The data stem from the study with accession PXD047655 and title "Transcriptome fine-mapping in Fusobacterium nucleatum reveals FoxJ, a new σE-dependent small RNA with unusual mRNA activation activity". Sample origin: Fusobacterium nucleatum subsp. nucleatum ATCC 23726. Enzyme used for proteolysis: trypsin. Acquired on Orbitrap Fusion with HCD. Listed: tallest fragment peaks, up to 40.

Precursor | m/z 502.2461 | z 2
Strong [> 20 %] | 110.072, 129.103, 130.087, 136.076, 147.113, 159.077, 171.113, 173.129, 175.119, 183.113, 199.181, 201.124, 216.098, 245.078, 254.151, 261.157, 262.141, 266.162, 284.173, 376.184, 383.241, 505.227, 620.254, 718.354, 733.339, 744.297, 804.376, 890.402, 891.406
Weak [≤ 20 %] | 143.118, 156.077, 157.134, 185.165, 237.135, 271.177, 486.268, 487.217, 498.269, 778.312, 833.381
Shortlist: {"IGN[Deamidated]GYDVHK": "99%"}
Modifications: deamidation on N3
Precursor mass error: +0.6 ppm
Explained intensity: 36%
Bond coverage: 7 of 8
Taxon: Fusobacterium nucleatum
Measured neutral mass: 1002.478 Da
Ions assigned:
| m/z | ion |
|---|---|
| 147.113 | y1 +K |
| 284.173 | y2 +H |
| 383.241 | y3 +V |
| 498.269 | y4 +D |
| 718.354 | y6 +GY |
| 833.381 | y7 +N[Deamidated] |
| 890.402 | y8 +G |
| 171.113 | b2 +IG |
| 129.103 | y1-H2O |
| 130.087 | y1-NH3 |
| 266.162 | y2-H2O |
| 143.118 | a2 |
| 110.072 | imm H |
| 136.076 | imm Y |